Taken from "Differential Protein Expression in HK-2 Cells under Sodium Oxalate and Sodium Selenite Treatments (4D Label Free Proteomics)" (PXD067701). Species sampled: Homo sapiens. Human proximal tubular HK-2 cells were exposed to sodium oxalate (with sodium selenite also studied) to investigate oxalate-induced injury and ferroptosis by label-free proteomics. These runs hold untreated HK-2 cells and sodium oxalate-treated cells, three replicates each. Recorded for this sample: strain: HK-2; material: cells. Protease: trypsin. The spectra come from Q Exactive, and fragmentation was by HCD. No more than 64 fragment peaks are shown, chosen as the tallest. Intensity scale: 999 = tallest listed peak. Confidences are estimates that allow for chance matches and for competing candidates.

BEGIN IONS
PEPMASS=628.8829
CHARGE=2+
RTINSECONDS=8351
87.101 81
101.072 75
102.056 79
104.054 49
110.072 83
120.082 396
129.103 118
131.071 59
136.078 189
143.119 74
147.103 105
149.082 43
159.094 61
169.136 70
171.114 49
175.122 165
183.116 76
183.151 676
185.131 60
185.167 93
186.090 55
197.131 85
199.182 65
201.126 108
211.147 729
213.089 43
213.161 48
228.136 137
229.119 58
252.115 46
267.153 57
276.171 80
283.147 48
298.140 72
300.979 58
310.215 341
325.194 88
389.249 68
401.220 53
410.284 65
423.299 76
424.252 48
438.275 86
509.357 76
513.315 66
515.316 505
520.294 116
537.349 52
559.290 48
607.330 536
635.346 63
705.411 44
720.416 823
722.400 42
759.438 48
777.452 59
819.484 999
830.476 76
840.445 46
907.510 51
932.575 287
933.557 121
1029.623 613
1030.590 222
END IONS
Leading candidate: GGLPLVLSMLTR (0.99)
PTMs: none; Monoisotopic mass: 1255.7322 Da; Precursor error: +15.1 ppm; Explained intensity: 69%; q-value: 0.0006; Protein: Ubiquitin carboxyl-terminal hydrolase 9X (USP9X, Q93008); Species: Homo sapiens; Observed mass: 1255.751 Da; Termini: one end was not made by the enzyme; Order not shown by the fragments: G1-L3
Peak assignments: 104.054 is imm M, 143.119 is int GL-CO, 171.114 is int GL, 175.122 is y1, 183.116 is int LS-H2O, 183.151 is int LP-CO, 185.167 is int LV-CO, 201.126 is int LS, 211.147 is int LP, 213.161 is int LV, 228.136 is b3, 276.171 is y2, 310.215 is int PLV, 325.194 is b4, 389.249 is y3, 410.284 is a5, 423.299 is int LPLV, 438.275 is b5, 515.316 is y9++, 520.294 is y4, 537.349 is b6, 607.330 is y5, 720.416 is y6, 819.484 is y7, 932.575 is y8, 1029.623 is y9